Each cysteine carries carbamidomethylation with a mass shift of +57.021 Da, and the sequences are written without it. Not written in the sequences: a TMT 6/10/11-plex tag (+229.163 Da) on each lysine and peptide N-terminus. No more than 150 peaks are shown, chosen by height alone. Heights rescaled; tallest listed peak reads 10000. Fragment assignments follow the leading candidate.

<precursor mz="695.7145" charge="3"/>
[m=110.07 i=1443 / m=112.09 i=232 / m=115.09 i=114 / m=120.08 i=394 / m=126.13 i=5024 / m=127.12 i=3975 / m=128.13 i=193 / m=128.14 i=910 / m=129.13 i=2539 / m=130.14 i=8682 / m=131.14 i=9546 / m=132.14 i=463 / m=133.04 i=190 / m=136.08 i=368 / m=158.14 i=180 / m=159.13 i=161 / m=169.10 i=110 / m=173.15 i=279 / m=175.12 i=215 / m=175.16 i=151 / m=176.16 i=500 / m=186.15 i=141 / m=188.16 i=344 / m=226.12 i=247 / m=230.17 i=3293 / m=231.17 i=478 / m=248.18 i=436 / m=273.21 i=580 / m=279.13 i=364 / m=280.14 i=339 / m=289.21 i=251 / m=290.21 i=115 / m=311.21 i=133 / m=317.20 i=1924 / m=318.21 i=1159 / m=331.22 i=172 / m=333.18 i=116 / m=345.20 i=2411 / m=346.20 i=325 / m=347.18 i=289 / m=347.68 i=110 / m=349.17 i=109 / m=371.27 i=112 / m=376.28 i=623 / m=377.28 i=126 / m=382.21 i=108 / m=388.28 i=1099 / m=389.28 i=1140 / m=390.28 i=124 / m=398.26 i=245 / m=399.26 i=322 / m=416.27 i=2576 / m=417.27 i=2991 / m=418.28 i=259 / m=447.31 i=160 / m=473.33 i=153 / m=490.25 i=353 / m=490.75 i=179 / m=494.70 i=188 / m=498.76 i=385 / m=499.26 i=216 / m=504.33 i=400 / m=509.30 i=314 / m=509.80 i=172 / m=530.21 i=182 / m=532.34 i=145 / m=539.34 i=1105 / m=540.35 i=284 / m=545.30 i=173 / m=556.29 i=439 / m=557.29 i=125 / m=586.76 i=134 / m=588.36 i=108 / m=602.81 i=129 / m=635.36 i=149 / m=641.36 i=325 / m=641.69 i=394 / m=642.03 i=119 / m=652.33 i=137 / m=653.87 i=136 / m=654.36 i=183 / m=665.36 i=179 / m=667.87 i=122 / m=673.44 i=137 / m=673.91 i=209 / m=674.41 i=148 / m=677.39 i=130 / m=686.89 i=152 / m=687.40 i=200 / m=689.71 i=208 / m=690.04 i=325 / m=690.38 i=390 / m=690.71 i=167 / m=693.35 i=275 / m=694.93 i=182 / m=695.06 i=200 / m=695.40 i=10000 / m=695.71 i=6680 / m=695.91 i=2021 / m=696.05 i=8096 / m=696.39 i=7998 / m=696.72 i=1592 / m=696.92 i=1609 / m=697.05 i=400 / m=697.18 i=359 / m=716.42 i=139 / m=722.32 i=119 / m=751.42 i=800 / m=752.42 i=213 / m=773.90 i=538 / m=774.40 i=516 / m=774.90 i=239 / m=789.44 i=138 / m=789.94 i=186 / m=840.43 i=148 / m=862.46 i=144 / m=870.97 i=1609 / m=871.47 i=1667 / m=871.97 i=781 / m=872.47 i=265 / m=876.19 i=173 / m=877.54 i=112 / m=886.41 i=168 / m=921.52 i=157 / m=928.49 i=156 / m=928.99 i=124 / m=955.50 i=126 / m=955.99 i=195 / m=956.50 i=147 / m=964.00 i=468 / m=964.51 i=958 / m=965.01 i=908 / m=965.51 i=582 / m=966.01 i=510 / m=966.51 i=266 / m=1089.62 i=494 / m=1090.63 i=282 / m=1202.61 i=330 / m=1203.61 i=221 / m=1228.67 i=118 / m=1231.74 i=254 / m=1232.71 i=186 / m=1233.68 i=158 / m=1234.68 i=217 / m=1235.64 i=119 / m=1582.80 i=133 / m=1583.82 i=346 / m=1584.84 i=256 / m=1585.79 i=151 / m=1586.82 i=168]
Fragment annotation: 539.34 = y2, 654.36 = y3, 751.42 = y4, 921.52 = y6, 1089.62 = y8, 870.97 = y13(2+), 345.20 = b1, 556.29 = b3, 693.35 = b4, 347.18 = b4(2+), 840.43 = b5, 498.76 = b6(2+), 667.87 = b10(2+), 773.90 = b12(2+), 862.46 = y13-NH3(2+), 490.25 = b6-NH3(2+), 602.81 = b9-NH3(2+), 317.20 = a1, 689.71 = parent-H2O(3+), 690.04 = parent-NH3(3+), 695.71 = parent(3+), 226.12 = PAG internal, 349.17 = PNH internal, 652.33 = PNHFR internal, 110.07 = Imm-H, 112.09 = Imm-R-NH3, 120.08 = Imm-F, 136.08 = Imm-Y, 230.17 = intact tag, 126.13 = reporter ion, 127.12 = reporter ion, 128.13 = reporter ion, 128.14 = reporter ion, 129.13 = reporter ion, 130.14 = reporter ion, 131.14 = reporter ion, 132.14 = reporter ion+i, 231.17 = intact tag+i, 346.20 = b1+i, 347.68 = b4(2+)+i, 490.75 = b6-NH3(2+)+i, 499.26 = b6(2+)+i, 540.35 = y2+i, 690.38 = parent-NH3(3+)+i, 690.71 = parent-NH3(3+)+2i, 696.05 = parent(3+)+i, 696.39 = parent(3+)+2i, 696.72 = parent(3+)+3i, 752.42 = y4+i, 774.40 = b12(2+)+i, 774.90 = b12(2+)+2i, 871.47 = y13(2+)+i, 871.97 = y13(2+)+2i, 872.47 = y13(2+)+3i, 1090.63 = y8+i
Suggested sequence: DPNHFRPAGLPDKY
Match probability: 99%
Alternatives: none found
Calculated mass: 2084.1209 Da
Bonds covered: 9 of 13
Residues the ladder does not order: P2-N3, P7-A8, G9-L10, K13-Y14

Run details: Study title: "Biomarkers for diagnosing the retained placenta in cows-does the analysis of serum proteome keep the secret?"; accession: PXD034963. The material is from Bos taurus. Serum proteins (35 µg) reduced with DTT, alkylated with iodoacetamide, acetone-precipitated, trypsin-digested, TMT sixplex labelled with pooled internal standard; nanoLC on C18 50 cm column, 120 min gradient, Q Exactive DDA. Recorded for this sample: material: serum; time: 12-24 h after calving; mixed groups: retained placenta and physiologic puerperium samples plus pooled internal standard. Protease: trypsin. Mass spectrometer used: Q Exactive.